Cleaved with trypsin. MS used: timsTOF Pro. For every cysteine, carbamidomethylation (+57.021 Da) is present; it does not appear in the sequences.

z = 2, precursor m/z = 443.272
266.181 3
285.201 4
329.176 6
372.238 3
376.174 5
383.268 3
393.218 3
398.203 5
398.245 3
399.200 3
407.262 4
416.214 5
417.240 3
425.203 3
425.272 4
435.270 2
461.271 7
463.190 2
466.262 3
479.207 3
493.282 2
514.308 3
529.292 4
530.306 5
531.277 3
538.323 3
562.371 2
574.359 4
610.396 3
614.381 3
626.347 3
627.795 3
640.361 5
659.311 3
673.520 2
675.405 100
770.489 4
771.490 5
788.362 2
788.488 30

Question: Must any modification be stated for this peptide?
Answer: The answer is no.

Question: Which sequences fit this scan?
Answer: PITLNSLK (prob. 0.99)

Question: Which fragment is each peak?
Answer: 461.271 (y4); 574.359 (y5); 675.405 (y6); 788.488 (y7); 425.272 (b4); 626.347 (b6); 770.489 (y7-H2O); 407.262 (b4-H2O); 416.214 (internal TLNS)

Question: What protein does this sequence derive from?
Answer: Uroporphyrinogen-III synthase (SAMN05444388_11178, A0A1M7EYF5), residues 145 to 152 (not unique: other genes encoding it, 1).

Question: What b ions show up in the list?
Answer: b4 and b6.

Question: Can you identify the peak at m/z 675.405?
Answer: mz=675.405; ion=y6; description=the last 6 residues (TLNSLK), charge 1+

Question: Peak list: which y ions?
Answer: y4, y5, y6 and y7.